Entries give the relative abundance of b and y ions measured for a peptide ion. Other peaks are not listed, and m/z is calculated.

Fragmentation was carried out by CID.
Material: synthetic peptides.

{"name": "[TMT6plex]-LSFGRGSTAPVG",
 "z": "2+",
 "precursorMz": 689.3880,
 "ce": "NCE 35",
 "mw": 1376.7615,
 "moz": [651.872,602.338,1035.578,948.490,553.811,1106.616,518.265,430.286,343.198,531.277,577.355,801.421,272.160,588.299,634.376,424.253,790.477,1203.668,467.769,474.749,744.400,847.499,372.704,401.214,444.245,934.531],
 "i": [100.0,60.0,27.0,24.0,23.0,23.0,21.0,15.0,14.0,14.0,13.0,12.0,11.0,11.0,7.0,5.0,5.0,4.0,3.0,3.0,3.0,3.0,2.0,2.0,2.0,2.0],
 "annotation": ["b11 2+","b10 2+","b8","y10","b9 2+","b9","y11 2+","b2","y4","y6","b3","y9","y3","y7","b4","b6 2+","b5","b10","b7 2+","y10 2+","y8","b6","y8 2+","y9 2+","y5","b7"]}

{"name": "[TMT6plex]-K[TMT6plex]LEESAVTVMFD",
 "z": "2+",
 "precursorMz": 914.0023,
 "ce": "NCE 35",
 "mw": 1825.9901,
 "moz": [773.949,658.895,708.429,700.512,608.371,558.837,847.484,1215.735,1116.667,1316.783,1415.851,829.555,958.597,412.154,587.428,1045.629,1546.891,281.113,612.270],
 "i": [100.0,52.5,48.8,46.2,35.0,28.8,20.0,18.8,7.5,5.0,5.0,3.8,3.8,2.5,2.5,2.5,2.5,1.2,1.2],
 "annotation": ["b10 2+","b8 2+","b9 2+","b2","b7 2+","b6 2+","b11 2+","b7","b6","b8","b9","b3","b4","y3","b1","b5","b10","y2","y5"]}

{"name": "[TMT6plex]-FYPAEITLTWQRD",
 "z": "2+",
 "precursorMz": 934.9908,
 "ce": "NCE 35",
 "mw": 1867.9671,
 "moz": [868.472,1329.680,540.302,837.434,377.239,818.416,1492.743,1032.547,705.331,616.817,919.463,746.875,708.392,950.518,1051.566,1265.698,604.284,1161.590,1164.650,637.355,1232.627,516.777,665.344,418.204,581.299,1579.836,409.711],
 "i": [100.0,71.0,34.0,33.0,24.0,22.0,22.0,20.0,15.0,14.0,13.0,11.0,9.0,9.0,9.0,7.0,6.0,6.0,5.0,4.0,4.0,3.0,3.0,2.0,2.0,2.0,1.0],
 "annotation": ["b12 2+","y11","b2","b5","b1","y6","y12","y8","y5","y10 2+","y7","y12 2+","b4","b6","b7","b9","y4","y9","b8","b3","y10","y8 2+","y11 2+","y3","y9 2+","b11","y6 2+"]}

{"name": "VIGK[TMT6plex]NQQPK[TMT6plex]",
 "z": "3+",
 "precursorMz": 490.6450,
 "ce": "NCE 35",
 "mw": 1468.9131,
 "moz": [473.328,499.303,435.274,601.387,376.276,629.388,237.168,627.439,371.245,422.248,741.482,600.877,213.160,365.226,869.541,301.197,314.223,547.830,729.446],
 "i": [100.0,18.0,14.0,13.0,11.0,9.0,7.0,7.0,6.0,4.0,4.0,3.0,2.0,2.0,2.0,1.0,1.0,1.0,1.0],
 "annotation": ["y2","b7 2+","b6 2+","y3","y1","y7 2+","y2 2+","b4","b5 2+","y5 2+","b5","y6 2+","b2","y4 2+","b6","y3 2+","b4 2+","b8 2+","y4"]}

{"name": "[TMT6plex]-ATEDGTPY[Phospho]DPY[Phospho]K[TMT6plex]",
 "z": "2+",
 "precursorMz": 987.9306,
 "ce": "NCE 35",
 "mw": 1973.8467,
 "moz": [716.358,646.325,1259.503,804.394,1171.468,1329.537,376.276,831.385,531.298,1144.476,636.761,1074.415,402.255,703.346,787.307,901.446,619.305,1444.564],
 "i": [100.0,50.0,32.0,22.0,13.0,11.0,10.0,6.0,5.0,5.0,4.0,4.0,2.0,2.0,2.0,2.0,1.0,1.0],
 "annotation": ["y3","b4","b9","b6","y6","y8","y1","y4","b3","b8","y7 2+","y5","b2","b5","y10 2+","b7","y2","y9"]}

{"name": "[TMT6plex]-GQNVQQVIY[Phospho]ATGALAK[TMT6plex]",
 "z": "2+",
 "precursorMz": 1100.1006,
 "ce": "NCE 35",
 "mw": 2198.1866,
 "moz": [983.547,884.479,756.420,376.276,1216.654,860.540,628.362,688.456,447.313,1315.722,560.397,529.293,789.503,1339.661,1410.698,1823.925,631.434,1752.888,1639.804,415.250,957.008,1670.908,1443.781,1511.746,1568.767,1784.951,1103.570,786.423,1571.840,552.289,658.365,892.979],
 "i": [100.0,74.0,49.0,47.0,43.0,42.0,40.0,40.0,37.0,32.0,31.0,30.0,30.0,21.0,21.0,17.0,16.0,15.0,13.0,9.0,9.0,8.0,7.0,5.0,5.0,5.0,3.0,2.0,2.0,1.0,1.0,1.0],
 "annotation": ["b7","b6","b5","y1","y9","y7","b4","y5","y2","y10","y3","b3","y6","b9","b10","b15","y4","b14","b13","b2","y15 2+","y13","y11","b11","b12","y14","y8","y12 2+","y12","y8 2+","y10 2+","y14 2+"]}

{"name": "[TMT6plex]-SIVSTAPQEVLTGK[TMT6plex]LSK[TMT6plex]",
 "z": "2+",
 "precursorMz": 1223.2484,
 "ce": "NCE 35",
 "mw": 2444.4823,
 "moz": [1658.025,1204.803,788.472,1091.719,829.516,1917.142,717.434,990.671,376.276,1729.062,1303.871,1830.110,529.355,992.098,959.075,1241.694,430.286,616.387,935.556,1008.609,1065.151,1142.625,1354.778,933.650,463.308,865.035,915.559,1013.583,1035.614,1432.914,1455.826,1870.105,1983.189,576.392,885.524,1512.847,1560.973],
 "i": [100.0,43.6,36.4,27.3,20.0,20.0,18.2,18.2,16.4,16.4,14.6,14.6,12.7,12.7,10.9,10.9,9.1,9.1,9.1,9.1,9.1,9.1,9.1,7.3,5.5,5.5,5.5,5.5,5.5,5.5,5.5,5.5,5.5,3.6,3.6,3.6,1.8],
 "annotation": ["y11","y7","b6","y6","y11 2+","y14","b5","y5","y1","y12","y8","y13","b3","b15 2+","y14 2+","b10","b2","b4","b14 2+","y15 2+","y16 2+","b9","b11","y4","y2","y12 2+","y13 2+","b8","b16 2+","y9","b12","b14","b15","y3","b7","b13","y10"]}

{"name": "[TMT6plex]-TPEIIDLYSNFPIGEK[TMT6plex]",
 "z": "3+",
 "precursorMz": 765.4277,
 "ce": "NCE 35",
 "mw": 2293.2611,
 "moz": [772.477,562.340,1011.592,898.508,386.742,376.276,783.481,1174.656,670.397,919.545,505.318,1522.799,460.276,675.424,1033.588,1375.731,331.218,557.313,642.345,698.887,1120.620,1261.688,517.298,560.814,812.943,934.006,1283.683],
 "i": [100.0,53.0,39.0,37.0,36.0,27.0,26.0,22.0,20.0,20.0,18.0,16.0,12.0,12.0,8.0,8.0,7.0,6.0,6.0,6.0,6.0,6.0,5.0,4.0,3.0,1.0,1.0],
 "annotation": ["y5","y3","b7","b6","y5 2+","y1","b5","b8","b4","y6","y2","b11","y6 2+","y4","y7","b10","b1","b3","y9 2+","y10 2+","y8","b9","y7 2+","y8 2+","y12 2+","y14 2+","y9"]}